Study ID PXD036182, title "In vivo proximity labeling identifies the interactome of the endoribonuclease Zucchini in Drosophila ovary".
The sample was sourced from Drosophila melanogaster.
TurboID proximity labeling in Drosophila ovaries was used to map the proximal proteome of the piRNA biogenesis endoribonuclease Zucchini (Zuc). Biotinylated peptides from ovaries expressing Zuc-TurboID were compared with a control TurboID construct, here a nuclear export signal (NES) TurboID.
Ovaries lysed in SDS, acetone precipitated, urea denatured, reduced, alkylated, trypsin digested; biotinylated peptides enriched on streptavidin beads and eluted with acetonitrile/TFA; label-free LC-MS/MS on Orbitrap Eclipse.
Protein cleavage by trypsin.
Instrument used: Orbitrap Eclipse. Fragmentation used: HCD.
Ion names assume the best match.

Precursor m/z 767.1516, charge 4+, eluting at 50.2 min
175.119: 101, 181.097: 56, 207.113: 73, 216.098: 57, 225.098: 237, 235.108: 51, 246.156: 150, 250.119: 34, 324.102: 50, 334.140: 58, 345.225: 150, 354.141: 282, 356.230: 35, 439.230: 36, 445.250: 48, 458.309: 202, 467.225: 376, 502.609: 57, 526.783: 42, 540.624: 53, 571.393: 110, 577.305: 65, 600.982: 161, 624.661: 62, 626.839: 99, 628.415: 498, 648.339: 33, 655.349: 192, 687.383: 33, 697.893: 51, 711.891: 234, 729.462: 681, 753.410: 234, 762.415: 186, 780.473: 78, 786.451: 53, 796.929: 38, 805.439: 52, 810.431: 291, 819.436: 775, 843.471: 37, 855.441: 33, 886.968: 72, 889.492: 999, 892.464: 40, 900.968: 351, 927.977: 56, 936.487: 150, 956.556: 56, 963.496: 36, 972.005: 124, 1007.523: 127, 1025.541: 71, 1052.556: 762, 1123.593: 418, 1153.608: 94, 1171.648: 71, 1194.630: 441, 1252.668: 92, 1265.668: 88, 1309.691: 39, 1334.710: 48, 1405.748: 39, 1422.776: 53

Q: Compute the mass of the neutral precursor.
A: The calculation (m/z − 1.00728) × 4 returns 3064.577 Da.

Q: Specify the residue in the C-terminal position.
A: R = arginine.

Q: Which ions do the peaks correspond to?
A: 175.12: y1, 246.16: y2, 345.23: y3, 458.31: y4, 571.39: y5, 628.42: y6, 729.46: y7, 889.49: y8, 445.25: y8^2, 1052.56: y9, 526.78: y9^2, 1123.59: y10, 1194.63: y11, 1265.67: y12, 225.10: b2, 354.14: b3, 467.23: b4, 855.44: b7, 1025.54: b9, 1153.61: b10, 577.31: b10^2, 1252.67: b11, 626.84: b11^2, 1309.69: b12, 655.35: b12^2, 1422.78: b13, 711.89: b13^2, 762.42: b14^2, 819.44: b15^2, 900.97: b16^2, 600.98: b16^3, 936.49: b17^2, 624.66: b17^3, 972.01: b18^2, 648.34: b18^3, 1007.52: b19^2, 356.23: y7-18^2, 1405.75: b13-17, 753.41: b14-18^2, 810.43: b15-18^2, 927.98: b17-17^2, 963.50: b18-17^2, 439.23: a4, 207.11: int YA-28, 216.10: int TN, 235.11: int YA, 324.10: int YC[+57.0215], 687.38: int PKYGIQ

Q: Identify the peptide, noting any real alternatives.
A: SHELPKYGIQVGLTNYAAAYC[+57.0215]TGLLVAR
ID confidence: 0.99

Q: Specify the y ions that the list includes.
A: y1, y2, y3, y4, y5, y6, y7, y8, y9, y10, y11 and y12.

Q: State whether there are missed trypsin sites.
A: missed=1; after K6.

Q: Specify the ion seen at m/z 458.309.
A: It is y4 at m/z 458.309: the last 4 residues (LVAR), charge 1+.

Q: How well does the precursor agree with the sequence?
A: Using the theoretical m/z of 767.1524, one obtains an error of -1.0 ppm.